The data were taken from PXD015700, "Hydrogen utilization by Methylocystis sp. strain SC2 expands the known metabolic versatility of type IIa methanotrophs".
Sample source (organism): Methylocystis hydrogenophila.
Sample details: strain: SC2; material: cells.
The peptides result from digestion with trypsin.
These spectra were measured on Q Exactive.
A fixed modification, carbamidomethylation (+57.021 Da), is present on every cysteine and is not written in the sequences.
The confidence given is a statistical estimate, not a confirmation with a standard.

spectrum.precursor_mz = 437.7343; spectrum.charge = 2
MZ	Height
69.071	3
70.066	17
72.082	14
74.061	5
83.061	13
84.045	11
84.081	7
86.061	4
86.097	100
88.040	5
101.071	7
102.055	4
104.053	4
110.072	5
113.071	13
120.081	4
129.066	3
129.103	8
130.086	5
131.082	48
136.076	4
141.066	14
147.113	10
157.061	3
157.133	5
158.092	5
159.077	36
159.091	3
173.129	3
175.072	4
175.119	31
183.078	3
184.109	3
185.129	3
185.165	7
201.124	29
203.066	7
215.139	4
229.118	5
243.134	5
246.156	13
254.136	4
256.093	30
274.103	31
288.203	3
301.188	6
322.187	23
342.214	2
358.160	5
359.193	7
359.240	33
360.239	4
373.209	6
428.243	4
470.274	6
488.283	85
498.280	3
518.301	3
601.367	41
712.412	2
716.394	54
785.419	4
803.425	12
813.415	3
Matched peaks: y1+ at 175.119, y2+ at 246.156, y3+ at 359.240, y4+ at 488.283, y5+ at 601.367, y5++ at 301.188, y6+ at 716.394, y7+ at 803.425, b2+ at 159.077, b3+ at 274.103, y1-NH3+ at 158.092, y3-NH3+ at 342.214, y4-H2O+ at 470.274, y7-H2O+ at 785.419, b2-H2O+ at 141.066, b3-H2O+ at 256.093, a2+ at 131.082, internal IA-CO at 157.133, internal SD-CO at 175.072, internal IA at 185.129, internal DI-CO at 201.124, internal SD at 203.066, internal IE-CO at 215.139, internal DI at 229.118, internal IE at 243.134, internal DIE at 358.160, imm(E-H2O) at 84.045, imm(L/I) at 86.097, imm(D) at 88.040, imm(E) at 102.055
Candidate: ASDIEIAR
Probability correct: 0.99
Molecular formula: C36H63N11O14; Theoretical neutral mass: 873.4556 Da; Matched intensity: 75%; Bonds covered: 7 of 7; From protein: RNA polymerase sigma-54 factor (rpoN, A0ABX6EIQ9); Position in protein: 483-490